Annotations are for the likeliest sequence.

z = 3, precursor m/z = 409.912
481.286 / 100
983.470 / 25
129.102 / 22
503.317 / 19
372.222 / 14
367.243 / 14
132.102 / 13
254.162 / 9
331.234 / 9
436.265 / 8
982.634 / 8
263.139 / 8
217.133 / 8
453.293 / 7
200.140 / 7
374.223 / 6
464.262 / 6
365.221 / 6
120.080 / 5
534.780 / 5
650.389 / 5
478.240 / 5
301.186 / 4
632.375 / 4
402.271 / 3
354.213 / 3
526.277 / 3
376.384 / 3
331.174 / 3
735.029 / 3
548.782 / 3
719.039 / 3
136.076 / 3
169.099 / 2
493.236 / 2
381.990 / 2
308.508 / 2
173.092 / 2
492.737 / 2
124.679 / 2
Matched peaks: imm. F = 120.080, y1 = 132.102, internal TA = 173.092, internal AK = 200.140, b2 = 254.162, internal TAK = 301.186, y3 = 331.234, y7-18^2 = 365.221, b3 = 367.243, internal TAKA = 372.222, y7^2 = 374.223, y4 = 402.271, a4 = 453.293, b4-17 = 464.262, b4 = 481.286, y5 = 503.317, y6-18 = 632.375, y6 = 650.389
First choice: RPLNPFTAKAL (firm, 99%)
PTMs: none
Molecular formula: C57H94N16O14
Monoisotopic mass: 1226.7135 Da
Bonds covered: 8 of 10
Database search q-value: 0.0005
Protein match: Nitric oxide synthase-interacting protein (NOSIP, Q9Y314)

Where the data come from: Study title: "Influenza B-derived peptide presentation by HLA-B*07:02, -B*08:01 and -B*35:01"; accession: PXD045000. The sample under study is from Homo sapiens. Conditions of this sample: strain: C1R.B*07:02; material: B-lymphoblastoid cells; genotype: transfected with HLA-B*07:02; treatment: uninfected; extract: HLA class I peptides immunopurified with W6/32 antibody; fraction: pool 2. The samples were not digested with a protease. The mass spectrometer was Q Exactive.